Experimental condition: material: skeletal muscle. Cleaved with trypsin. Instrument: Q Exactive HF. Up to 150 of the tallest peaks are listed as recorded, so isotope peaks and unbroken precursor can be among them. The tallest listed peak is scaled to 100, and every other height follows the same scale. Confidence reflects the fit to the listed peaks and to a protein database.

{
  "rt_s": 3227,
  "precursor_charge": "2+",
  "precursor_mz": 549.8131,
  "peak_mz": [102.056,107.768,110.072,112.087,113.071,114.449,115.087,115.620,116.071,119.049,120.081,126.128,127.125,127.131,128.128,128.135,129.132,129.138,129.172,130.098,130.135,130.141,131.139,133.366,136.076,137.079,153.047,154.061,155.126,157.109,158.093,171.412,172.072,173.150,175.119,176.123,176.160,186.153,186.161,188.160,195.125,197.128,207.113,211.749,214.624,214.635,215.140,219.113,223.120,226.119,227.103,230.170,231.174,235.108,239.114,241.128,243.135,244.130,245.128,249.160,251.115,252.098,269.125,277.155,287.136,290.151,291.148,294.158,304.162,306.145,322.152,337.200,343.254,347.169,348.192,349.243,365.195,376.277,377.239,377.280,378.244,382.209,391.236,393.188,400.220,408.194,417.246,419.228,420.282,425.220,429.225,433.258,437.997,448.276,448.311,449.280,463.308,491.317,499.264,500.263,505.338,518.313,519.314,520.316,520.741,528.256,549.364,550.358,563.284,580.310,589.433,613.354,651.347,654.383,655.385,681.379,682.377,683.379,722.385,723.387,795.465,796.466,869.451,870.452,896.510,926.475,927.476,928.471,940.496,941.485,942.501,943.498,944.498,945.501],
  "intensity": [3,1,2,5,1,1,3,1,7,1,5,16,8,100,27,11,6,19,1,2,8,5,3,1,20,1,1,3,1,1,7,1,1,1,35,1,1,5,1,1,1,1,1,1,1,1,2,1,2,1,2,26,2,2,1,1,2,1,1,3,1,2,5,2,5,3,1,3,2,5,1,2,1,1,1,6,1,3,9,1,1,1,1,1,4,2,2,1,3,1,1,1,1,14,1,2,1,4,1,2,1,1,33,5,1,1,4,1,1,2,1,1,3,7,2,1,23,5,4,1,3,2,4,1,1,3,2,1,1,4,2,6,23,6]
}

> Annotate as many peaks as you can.
175.119 = y1, 304.162 = y2, 417.246 = y3, 580.310 = y4, 651.347 = y5, 722.385 = y6, 377.239 = b1, 448.276 = b2, 519.314 = b3, 682.377 = b4, 795.465 = b5, 157.109 = y1-H2O, 158.093 = y1-NH3, 287.136 = y2-NH3, 400.220 = y3-NH3, 563.284 = y4-NH3, 349.243 = a1, 420.282 = a2, 491.317 = a3, 654.383 = a4, 207.113 = AY-CO internal, 215.140 = LE-CO internal, 235.108 = AY internal, 243.135 = LE internal, 249.160 = YL-CO internal, 277.155 = YL internal, 306.145 = AAY internal, 348.192 = AYL internal, 419.228 = AAYL internal, 102.056 = E immonium, 112.087 = R-NH3 immonium, 120.081 = F immonium, 136.076 = Y immonium, 230.170 = whole tag, 126.128 = tag reporter, 127.125 = tag reporter, 127.131 = tag reporter, 128.128 = tag reporter, 128.135 = tag reporter, 129.132 = tag reporter, 129.138 = tag reporter, 130.135 = tag reporter, 130.141 = tag reporter, 131.139 = tag reporter, 137.079 = Y immonium M+1, 176.123 = y1 M+1, 231.174 = whole tag M+1, 378.244 = b1 M+1, 449.280 = b2 M+1, 520.316 = b3 M+1, 655.385 = a4 M+1, 683.379 = b4 M+1, 723.387 = y6 M+1, 796.466 = b5 M+1

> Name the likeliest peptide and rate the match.
#1 (tmt)-FAAYLER: 0.99

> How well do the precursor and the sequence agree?
From the calculated m/z, 549.8109, an error of +4.0 ppm follows.